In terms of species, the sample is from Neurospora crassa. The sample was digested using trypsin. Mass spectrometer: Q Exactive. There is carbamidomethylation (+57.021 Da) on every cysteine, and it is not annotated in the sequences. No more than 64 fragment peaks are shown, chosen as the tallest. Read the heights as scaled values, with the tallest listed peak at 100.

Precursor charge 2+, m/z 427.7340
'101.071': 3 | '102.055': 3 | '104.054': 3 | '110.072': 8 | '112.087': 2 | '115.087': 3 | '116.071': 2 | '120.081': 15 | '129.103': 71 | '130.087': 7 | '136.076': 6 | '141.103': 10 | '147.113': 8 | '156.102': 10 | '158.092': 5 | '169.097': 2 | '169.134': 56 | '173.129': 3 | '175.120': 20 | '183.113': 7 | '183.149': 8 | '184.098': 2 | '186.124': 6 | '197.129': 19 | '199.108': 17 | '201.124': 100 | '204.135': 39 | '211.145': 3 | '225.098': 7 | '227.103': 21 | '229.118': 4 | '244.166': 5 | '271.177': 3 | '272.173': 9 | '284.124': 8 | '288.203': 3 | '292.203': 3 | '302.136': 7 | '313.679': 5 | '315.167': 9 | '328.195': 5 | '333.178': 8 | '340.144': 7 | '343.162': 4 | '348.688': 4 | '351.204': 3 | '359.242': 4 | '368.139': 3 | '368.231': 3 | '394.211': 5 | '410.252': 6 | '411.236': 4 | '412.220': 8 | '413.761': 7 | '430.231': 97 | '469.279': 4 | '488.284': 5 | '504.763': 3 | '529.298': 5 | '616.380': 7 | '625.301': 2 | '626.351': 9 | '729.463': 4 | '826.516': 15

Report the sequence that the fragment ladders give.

The precursor is at m/z 427.7340, its charge is 2+, and its neutral mass is 853.453 Da.

y series from the C-terminal end, starting value H2O + H+ (19.018):
y1 147.113: +128.095 = K
y2 204.135: +57.022 = G
y3 333.178: +129.043 = E
y4 430.231: +97.053 = P
y5 529.298: +99.067 = V
y6 626.351: +97.053 = P
Interval from the last y ion to the full peptide (MH+): 228.11 = a gap that could be D + L/I, or E + V, or M + P

Putting the steps together: {228.11}PVPEGK. This is not a full sequence.

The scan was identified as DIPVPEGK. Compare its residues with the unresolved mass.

DI accounts for the 228.11 gap (calc. 228.111).
Whole peptide: calculated 853.455 Da, measured 853.453.

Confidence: 0.99
Marked peaks: 102.055: immonium E, 129.103: y1-H2O, 130.087: y1-NH3, 147.113: y1, 169.134: int. PV-CO, 183.149: int. IP-CO, 186.124: y2-H2O, 197.129: int. PV, 199.108: int. PE-CO, 201.124: a2, 204.135: y2, 211.145: int. IP, 227.103: int. PE, 229.118: b2, 284.124: int. PEG, 313.679: y6++, 315.167: y3-H2O, 333.178: y3, 412.220: y4-H2O, 430.231: y4, 529.298: y5, 626.351: y6